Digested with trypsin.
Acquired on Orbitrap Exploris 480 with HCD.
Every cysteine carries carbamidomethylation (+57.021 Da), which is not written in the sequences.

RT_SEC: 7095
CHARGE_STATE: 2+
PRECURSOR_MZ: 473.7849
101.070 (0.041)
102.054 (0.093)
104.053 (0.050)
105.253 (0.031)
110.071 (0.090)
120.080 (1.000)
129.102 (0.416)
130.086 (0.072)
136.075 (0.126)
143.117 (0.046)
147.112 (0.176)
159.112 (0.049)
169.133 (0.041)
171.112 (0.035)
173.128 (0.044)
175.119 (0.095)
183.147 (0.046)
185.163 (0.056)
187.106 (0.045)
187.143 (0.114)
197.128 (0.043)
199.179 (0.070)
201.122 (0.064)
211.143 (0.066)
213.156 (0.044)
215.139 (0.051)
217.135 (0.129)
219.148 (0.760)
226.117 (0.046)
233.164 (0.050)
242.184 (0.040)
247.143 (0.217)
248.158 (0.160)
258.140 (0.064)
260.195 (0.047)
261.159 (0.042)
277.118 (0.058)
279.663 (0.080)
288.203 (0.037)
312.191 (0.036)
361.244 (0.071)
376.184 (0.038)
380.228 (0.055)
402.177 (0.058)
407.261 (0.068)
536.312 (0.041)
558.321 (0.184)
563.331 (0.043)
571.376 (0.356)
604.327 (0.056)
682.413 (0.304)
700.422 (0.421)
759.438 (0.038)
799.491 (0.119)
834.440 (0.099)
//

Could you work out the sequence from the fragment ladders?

Taking the precursor at m/z 473.7849 with its charge of 2+, we get a neutral mass of 945.555 Da.

y series, C-terminal residue first, counted from water plus a proton (19.018):
y1 147.112: +128.094 = K
y2 248.158: +101.046 = T
y3 361.244: +113.086 = L/I
y5 571.376: +210.132 = a gap, perhaps L/I + P
y6 700.422: +129.046 = E
y7 799.491: +99.069 = V
Delta (MH+ - last y): 147.07 = F

b series | from N-terminus | start H+ (1.007):
b2 247.143: +246.136 = a gap, perhaps F + V
b3 376.184: +129.041 = E

Together the steps give FVE(210.132 Da)LTK, with each open stretch written as its mass. L stands for leucine or isoleucine, which have the same mass.

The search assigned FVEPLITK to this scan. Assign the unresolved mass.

210.132 = PL (calculated 210.137)
Its calculated mass is 945.554 Da, and the precursor gives 945.555.

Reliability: 0.99
Fragment ions: Imm-E at 102.054 | Imm-F at 120.080 | y_1-H2O at 129.102 | y_1-NH3 at 130.086 | y_1 at 147.112 | int PL-CO at 183.147 | int IT-CO at 187.143 | int IT-H2O at 197.128 | int PL at 211.143 | int IT at 215.139 | a_2 at 219.148 | b_2 at 247.143 | y_2 at 248.158 | y_3 at 361.244 | b_3 at 376.184 | y_5 at 571.376 | y_6-H2O at 682.413 | y_6 at 700.422 | y_7 at 799.491